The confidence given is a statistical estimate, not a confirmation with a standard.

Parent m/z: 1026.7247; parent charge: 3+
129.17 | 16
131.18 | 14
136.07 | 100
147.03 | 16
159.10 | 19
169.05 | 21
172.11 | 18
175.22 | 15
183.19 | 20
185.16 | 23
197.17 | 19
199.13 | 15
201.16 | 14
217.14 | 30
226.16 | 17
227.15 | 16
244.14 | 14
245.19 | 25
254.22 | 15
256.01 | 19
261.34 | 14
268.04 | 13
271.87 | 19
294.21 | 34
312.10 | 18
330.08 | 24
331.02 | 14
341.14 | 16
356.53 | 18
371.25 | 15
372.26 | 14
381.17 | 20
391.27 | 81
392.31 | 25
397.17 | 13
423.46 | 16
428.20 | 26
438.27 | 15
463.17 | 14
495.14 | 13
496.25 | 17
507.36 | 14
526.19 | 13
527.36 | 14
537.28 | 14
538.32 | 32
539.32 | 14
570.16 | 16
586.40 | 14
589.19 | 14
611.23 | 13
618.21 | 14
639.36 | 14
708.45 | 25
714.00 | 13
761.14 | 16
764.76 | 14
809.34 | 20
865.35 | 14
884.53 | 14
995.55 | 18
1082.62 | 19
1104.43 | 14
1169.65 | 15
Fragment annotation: no ion series assigned
Putative peptide: not identified

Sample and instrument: Species of origin: Mus musculus. Instrument of acquisition: Orbitrap Fusion Lumos. Fragment tolerance: 0.5 m/z.